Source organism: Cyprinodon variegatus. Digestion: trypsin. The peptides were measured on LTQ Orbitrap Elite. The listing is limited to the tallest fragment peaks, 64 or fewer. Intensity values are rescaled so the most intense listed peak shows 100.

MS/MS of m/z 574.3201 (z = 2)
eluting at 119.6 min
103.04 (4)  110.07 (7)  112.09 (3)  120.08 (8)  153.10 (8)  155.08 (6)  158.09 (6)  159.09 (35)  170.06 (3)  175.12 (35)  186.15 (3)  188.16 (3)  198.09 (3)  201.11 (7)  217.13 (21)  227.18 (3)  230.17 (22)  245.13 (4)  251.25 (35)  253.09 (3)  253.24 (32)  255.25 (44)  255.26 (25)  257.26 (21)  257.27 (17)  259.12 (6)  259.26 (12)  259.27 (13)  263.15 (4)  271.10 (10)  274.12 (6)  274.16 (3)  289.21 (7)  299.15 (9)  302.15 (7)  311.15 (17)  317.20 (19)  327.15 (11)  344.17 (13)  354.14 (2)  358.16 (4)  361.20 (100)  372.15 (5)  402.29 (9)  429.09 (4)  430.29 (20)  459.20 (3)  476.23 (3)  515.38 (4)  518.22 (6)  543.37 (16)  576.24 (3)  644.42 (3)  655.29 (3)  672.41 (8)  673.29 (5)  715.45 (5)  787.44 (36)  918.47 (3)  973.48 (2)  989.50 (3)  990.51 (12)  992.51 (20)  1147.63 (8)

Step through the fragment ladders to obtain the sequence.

Precursor m/z 574.3201 at 2+ works out to 1146.626 Da neutral mass.

From the C-terminus, the y series, with water plus one proton (19.018) as its origin:
y1 175.12: +156.10 = R
y2 361.20: +186.08 = W
y3 476.23: +115.03 = D
How far from the last y ion to MH+? 671.40 = residues not identified by this step

b ions, from the N-terminus, starting at a proton (1.007):
b1 317.20: +316.19 = S with the terminal +229.16
b2 430.29: +113.09 = L/I
b3 543.37: +113.08 = L/I
b4 672.41: +129.04 = E
b5 787.44: +115.03 = D
Step from the final b ion to the whole peptide (MH+ - H2O): 342.18 = tentatively R + W, order unknown

Sequence matched: (+229.16)-SLLEDWR (theoretical mass 1146.624 Da). Telling L from I takes more than these masses.

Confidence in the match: high
Ion assignments: 175.12 y1; 361.20 y2; 476.23 y3; 317.20 b1; 430.29 b2; 543.37 b3; 672.41 b4; 787.44 b5; 158.09 y1-NH3; 344.17 y2-NH3; 459.20 y3-NH3; 289.21 a1; 402.29 a2; 515.38 a3; 644.42 a4; 1147.63 precursor; 227.18 internal LL; 358.16 internal LED; 112.09 immonium R-NH3; 159.09 immonium W; 230.17 intact tag